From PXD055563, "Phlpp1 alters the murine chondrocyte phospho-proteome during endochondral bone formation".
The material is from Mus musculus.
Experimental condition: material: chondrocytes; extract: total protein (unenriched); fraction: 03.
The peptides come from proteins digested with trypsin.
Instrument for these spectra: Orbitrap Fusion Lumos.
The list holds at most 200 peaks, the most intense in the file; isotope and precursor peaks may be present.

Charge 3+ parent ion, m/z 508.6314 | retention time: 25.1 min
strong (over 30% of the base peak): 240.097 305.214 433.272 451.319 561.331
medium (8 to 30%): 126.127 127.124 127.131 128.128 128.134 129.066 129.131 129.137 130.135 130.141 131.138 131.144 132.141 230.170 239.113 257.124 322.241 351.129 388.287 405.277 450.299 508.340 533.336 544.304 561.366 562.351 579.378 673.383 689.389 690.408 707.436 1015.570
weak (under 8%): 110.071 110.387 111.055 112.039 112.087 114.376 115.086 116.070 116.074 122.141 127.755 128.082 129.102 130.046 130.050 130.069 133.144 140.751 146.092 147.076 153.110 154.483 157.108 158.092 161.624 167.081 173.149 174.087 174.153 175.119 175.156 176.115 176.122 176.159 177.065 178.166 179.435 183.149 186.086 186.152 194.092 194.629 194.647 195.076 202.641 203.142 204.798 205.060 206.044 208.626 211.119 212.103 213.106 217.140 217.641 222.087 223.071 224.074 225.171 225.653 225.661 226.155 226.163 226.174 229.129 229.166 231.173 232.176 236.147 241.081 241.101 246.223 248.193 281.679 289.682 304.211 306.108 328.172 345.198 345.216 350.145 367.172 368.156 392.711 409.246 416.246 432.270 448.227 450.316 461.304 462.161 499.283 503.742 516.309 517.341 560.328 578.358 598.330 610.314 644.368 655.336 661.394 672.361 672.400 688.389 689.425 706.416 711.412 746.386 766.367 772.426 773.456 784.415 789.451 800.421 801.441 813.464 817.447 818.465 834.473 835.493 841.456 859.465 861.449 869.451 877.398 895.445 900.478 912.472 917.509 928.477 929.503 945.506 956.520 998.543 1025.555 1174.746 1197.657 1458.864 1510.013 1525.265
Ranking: {"(+304.21)-QQQQQQK(+304.21)": "99%"}
Calculated monoisotopic mass: 1522.8713 Da
Error: +0.7 ppm
Intensity explained: 66%
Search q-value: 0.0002
Stretches of unproven order: none
Fragment matches: reporter ion at 126.127; reporter ion at 127.124; reporter ion at 127.131; reporter ion at 128.128; reporter ion at 128.134; reporter ion at 129.131; reporter ion at 129.137; reporter ion at 130.135; reporter ion at 130.141; reporter ion at 131.138; reporter ion at 131.144; reporter ion at 132.141; reporter ion at 133.144; y1++ at 226.163; int. QQ-CO at 229.129; int. QQ at 257.124; y2-NH3++ at 281.679; intact tag at 305.214; a1 at 405.277; b1 at 433.272; y1 at 451.319; a2 at 533.336; b2-NH3 at 544.304; b2 at 561.331; y2-H2O at 561.366; y2-NH3 at 562.351; y2 at 579.378; a3 at 661.394; b3-NH3 at 672.361; b3 at 689.389; y3-H2O at 689.425; y3-NH3 at 690.408; y3 at 707.436; a4 at 789.451; b4-NH3 at 800.421; b4 at 817.447; y4-NH3 at 818.465; y4 at 835.493; a5 at 917.509; b5-NH3 at 928.477; b5 at 945.506